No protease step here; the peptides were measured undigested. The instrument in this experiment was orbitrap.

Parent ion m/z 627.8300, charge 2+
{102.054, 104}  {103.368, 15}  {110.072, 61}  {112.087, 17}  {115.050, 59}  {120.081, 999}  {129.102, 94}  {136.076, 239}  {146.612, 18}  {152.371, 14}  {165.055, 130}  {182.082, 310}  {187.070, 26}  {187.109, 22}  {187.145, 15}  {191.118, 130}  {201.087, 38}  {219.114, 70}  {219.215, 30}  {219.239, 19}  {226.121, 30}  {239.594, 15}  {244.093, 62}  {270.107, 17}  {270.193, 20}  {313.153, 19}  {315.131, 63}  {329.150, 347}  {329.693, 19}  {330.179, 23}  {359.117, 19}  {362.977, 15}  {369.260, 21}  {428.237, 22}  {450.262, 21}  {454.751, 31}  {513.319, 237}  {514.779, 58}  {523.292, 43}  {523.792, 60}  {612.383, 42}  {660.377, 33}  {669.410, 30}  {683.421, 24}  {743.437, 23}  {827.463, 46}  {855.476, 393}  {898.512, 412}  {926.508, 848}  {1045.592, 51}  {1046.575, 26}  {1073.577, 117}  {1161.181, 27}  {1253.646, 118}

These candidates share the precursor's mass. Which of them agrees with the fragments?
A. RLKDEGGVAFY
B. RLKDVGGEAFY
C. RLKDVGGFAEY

B fits best.

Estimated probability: 99%
Fragment matches: y1 at 182.082, y2 at 329.150, b2 at 270.193, b4 at 513.319, b5 at 612.383, b6 at 669.410, b8 at 855.476, b8++ at 428.237, b9 at 926.508, b10 at 1073.577, b9-H2O++ at 454.751, a9 at 898.512, int. GG at 115.050, int. GE at 187.070, int. AF-CO at 191.118, int. EA at 201.087, int. AF at 219.114, int. GGE at 244.093, int. GGEA at 315.131, immonium E at 102.054, immonium R-NH3 at 112.087, immonium F at 120.081, immonium Y at 136.076